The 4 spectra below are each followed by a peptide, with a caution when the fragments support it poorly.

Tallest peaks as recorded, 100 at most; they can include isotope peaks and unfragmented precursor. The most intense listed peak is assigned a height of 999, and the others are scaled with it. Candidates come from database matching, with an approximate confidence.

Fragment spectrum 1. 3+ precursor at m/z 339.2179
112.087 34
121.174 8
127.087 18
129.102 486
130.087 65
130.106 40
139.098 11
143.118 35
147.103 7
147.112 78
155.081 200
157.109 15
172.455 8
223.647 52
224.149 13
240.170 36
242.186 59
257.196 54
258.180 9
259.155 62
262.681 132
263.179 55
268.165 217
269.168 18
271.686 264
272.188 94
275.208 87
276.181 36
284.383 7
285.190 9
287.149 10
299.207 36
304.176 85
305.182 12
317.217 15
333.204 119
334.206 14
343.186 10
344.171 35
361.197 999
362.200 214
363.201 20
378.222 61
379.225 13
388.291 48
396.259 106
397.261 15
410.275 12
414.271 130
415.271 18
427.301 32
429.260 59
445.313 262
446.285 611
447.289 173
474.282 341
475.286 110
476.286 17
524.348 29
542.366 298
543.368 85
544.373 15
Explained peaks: immonium R-17 = 112.087, int(PG-28) = 127.087, y1-18 = 129.102, y1-17 = 130.087, y1-18 isotope = 130.106, y1 = 147.112, int(PG) = 155.081, int(LK) = 242.186, y2-18 = 257.196, y2-17 = 258.180, int(GIP) = 268.165, int(GIP) isotope = 269.168, y5^2+ = 271.686, y5^2+ isotope = 272.188, y2 = 275.208, a2 = 276.181, b2-17 = 287.149, int(GLK) = 299.207, b2 = 304.176, b2 isotope = 305.182, a3 = 333.204, a3 isotope = 334.206, b3-18 = 343.186, b3-17 = 344.171, b3 = 361.197, b3 isotope = 362.200, b3 2nd isotope = 363.201, y3 = 388.291, int(PGLK) = 396.259, int(PGLK) isotope = 397.261, y4-18 = 427.301, y4 = 445.313, a4 = 446.285, a4 isotope = 447.289, b4 = 474.282, b4 isotope = 475.286, b4 2nd isotope = 476.286, y5 = 542.366, y5 isotope = 543.368, y5 2nd isotope = 544.373
Suggested sequence: RFGIPGLKK - 99%
Calculated monoisotopic mass: 1014.6338 Da; Protein: 4-hydroxy-2-oxoglutarate aldolase, mitochondrial (HOGA1, Q86XE5); Protein positions: 282-290; Protein's organism: Homo sapiens

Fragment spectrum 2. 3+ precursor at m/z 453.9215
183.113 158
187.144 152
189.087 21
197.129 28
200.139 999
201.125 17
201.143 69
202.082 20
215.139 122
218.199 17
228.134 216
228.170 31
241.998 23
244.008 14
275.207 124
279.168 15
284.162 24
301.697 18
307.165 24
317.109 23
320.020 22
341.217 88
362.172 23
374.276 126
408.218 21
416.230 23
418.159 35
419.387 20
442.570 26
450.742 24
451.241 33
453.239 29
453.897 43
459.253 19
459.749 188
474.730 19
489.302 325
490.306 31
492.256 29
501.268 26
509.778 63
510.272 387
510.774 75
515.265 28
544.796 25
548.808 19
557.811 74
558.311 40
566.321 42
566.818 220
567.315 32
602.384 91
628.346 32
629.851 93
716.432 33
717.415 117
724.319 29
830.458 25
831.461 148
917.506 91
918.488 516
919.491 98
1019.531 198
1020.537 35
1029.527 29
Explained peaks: int(LT-28) = 187.144, int(TS) = 189.087, int(LT-18) = 197.129, a2 = 200.139, a2 isotope = 201.143, int(SN) = 202.082, int(LT) = 215.139, b2 = 228.134, int(VK) = 228.170, y2 = 275.207, y5^2+ = 301.697, int(SNN[+0.9840]) = 317.109, b3 = 341.217, y3 = 374.276, y7^2+ = 416.230, int(TSNN[+0.9840]) = 418.159, y8-18^2+ = 450.742, y8-17^2+ = 451.241, y8^2+ = 459.749, y4 = 489.302, y4 isotope = 490.306, y9-18^2+ = 501.268, y9^2+ = 510.272, y9^2+ isotope = 510.774, y10-18^2+ = 557.811, y10-18^2+ isotope = 558.311, y10^2+ = 566.818, y10^2+ isotope = 567.315, y5 = 602.384, y6 = 717.415, y7 = 831.461, y8 = 918.488, y8 isotope = 919.491, y9 = 1019.531, y9 isotope = 1020.537
Suggested sequence: NILTSNN[+0.9840]IDVKK - 80%; NILTSN[+0.9840]NIDVKK - 15%
Localization is not certain.
Protein: Apolipoprotein D (APOD, P05090); Protein positions: 165-176; Protein's organism: Homo sapiens

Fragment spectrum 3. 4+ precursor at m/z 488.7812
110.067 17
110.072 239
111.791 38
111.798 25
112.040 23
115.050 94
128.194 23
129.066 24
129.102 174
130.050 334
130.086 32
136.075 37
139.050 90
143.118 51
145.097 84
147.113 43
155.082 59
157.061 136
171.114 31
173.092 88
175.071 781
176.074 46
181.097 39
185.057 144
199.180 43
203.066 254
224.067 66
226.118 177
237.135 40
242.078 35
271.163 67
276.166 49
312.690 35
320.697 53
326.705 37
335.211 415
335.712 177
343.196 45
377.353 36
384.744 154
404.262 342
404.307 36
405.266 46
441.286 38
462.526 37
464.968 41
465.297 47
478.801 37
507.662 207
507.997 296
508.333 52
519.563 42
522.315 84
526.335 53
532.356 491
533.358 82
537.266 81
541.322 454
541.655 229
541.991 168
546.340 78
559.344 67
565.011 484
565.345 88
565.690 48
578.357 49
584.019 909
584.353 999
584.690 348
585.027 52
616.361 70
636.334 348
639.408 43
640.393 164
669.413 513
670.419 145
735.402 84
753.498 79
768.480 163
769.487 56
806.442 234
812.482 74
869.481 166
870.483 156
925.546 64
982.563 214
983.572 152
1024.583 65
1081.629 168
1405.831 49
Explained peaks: immonium H = 110.072, int(GG) = 115.050, y1-18 = 129.102, y1-17 = 130.086, int(IG-28) = 143.118, y1 = 147.113, int(IG) = 171.114, a2 = 175.071, a2 isotope = 176.074, b2-18 = 185.057, b2 = 203.066, int(VH) = 237.135, b3-18 = 242.078, y5^2+ = 335.211, y5^2+ isotope = 335.712, y6^2+ = 384.744, y3 = 404.262, y3 isotope = 405.266, y7^2+ = 441.286, y13^3+ = 507.662, y13^3+ isotope = 507.997, y13^3+ 2nd isotope = 508.333, y9^2+ = 526.335, y4 = 532.356, y4 isotope = 533.358, y15^3+ = 565.011, y15^3+ isotope = 565.345, y16^3+ = 584.019, y16^3+ isotope = 584.353, y16^3+ 2nd isotope = 584.690, y16^3+ 3rd isotope = 585.027, y5 = 669.413, y5 isotope = 670.419, y6 = 768.480, y6 isotope = 769.487
Suggested sequence: DSGGDVTRIGLIVHKTRK - 99%
Calculated monoisotopic mass: 1951.0963 Da; Protein: 4-hydroxy-2-oxoglutarate aldolase, mitochondrial (HOGA1, Q86XE5); Protein positions: 197-214; Protein's organism: Homo sapiens

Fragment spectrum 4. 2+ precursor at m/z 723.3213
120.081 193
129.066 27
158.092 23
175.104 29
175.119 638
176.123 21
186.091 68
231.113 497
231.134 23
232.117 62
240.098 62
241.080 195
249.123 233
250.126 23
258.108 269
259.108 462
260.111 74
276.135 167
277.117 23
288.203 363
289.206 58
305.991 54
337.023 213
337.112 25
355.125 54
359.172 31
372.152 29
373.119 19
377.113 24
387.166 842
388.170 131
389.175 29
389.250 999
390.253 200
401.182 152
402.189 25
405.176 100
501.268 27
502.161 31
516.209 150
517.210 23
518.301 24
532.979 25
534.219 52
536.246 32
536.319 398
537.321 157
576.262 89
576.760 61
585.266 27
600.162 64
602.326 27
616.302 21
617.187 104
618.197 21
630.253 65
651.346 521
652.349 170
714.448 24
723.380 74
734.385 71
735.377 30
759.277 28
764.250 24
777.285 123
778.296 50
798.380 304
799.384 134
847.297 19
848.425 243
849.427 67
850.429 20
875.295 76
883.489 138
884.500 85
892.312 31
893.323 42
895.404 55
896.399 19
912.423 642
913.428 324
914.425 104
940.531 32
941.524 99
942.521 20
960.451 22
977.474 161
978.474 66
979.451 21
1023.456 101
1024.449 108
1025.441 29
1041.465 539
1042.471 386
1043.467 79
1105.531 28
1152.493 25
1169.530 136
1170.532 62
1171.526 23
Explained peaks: immonium F = 120.081, y1-17 = 158.092, y1 = 175.119, y1 isotope = 176.123, int(QE-18) = 240.098, a2 = 249.123, a2 isotope = 250.126, int(QE) = 258.108, b2-18 = 259.108, b2-18 isotope = 260.111, int(FQ) = 276.135, b2 = 277.117, y2 = 288.203, y2 isotope = 289.206, int(QEN) = 372.152, int(NM[+15.9949]D) = 377.113, b3-18 = 387.166, b3-18 isotope = 388.170, b3-18 2nd isotope = 389.175, y3 = 389.250, y3 isotope = 390.253, b3 = 405.176, b4-18 = 516.209, b4-18 isotope = 517.210, b4 = 534.219, y4 = 536.319, y4 isotope = 537.321, y9-18^2+ = 576.262, y9-18^2+ isotope = 576.760, y9^2+ = 585.266, b5-18 = 630.253, y5 = 651.346, y5 isotope = 652.349, y6-64 = 734.385, b6-18 = 777.285, y6 = 798.380, y6 isotope = 799.384, y7-64 = 848.425, y7-64 isotope = 849.427, y7-64 2nd isotope = 850.429, b7-18 = 892.312, y7-17 = 895.404, y7 = 912.423, y7 isotope = 913.428, y7 2nd isotope = 914.425, y8-64 = 977.474, y8-64 isotope = 978.474, y8-18 = 1023.456, y8 = 1041.465, y8 isotope = 1042.471, y8 2nd isotope = 1043.467, y9-64 = 1105.531, y9-17 = 1152.493, y9 = 1169.530, y9 isotope = 1170.532, y9 2nd isotope = 1171.526
Suggested sequence: EFQENM[+15.9949]DFTIR - 99%
Calculated monoisotopic mass: 1444.6293 Da; Protein: G2/M phase-specific E3 ubiquitin-protein ligase (G2E3, Q7L622); Protein positions: 680-690; Protein's organism: Homo sapiens

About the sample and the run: The material is from Homo sapiens. Proteins were digested with trypsin. Fragmentation: HCD.